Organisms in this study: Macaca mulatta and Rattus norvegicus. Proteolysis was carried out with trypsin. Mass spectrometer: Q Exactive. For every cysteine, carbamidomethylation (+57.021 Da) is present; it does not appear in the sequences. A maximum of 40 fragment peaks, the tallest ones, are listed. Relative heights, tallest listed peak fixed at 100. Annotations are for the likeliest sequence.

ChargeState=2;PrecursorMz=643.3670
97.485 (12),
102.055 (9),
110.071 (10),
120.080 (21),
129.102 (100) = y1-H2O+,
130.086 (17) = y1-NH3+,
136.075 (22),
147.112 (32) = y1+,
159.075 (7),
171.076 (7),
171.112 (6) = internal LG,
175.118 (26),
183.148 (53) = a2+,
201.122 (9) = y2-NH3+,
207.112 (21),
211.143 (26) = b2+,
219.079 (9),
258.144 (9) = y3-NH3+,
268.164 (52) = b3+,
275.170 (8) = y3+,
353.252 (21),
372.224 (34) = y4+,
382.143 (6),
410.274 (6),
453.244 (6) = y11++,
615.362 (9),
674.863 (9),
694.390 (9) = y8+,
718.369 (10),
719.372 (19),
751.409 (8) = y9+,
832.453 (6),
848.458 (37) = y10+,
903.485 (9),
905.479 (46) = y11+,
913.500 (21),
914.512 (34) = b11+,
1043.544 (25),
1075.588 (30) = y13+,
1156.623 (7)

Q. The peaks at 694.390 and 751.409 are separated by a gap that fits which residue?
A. That is a gap of 57.019, so it matches glycine (G) (residue mass 57.021).

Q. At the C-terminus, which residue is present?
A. Lysine, K.

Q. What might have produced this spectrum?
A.
1) PLGLGPGPGPAPGAK (very strong, 99%)

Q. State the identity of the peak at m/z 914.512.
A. At m/z 914.512: b11+, corresponding to the first 11 residues (PLGLGPGPGPA), charge 1+.

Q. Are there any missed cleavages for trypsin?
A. Zero missed sites.

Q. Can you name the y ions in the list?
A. y1, y3, y4, y8, y9, y10, y11 and y13.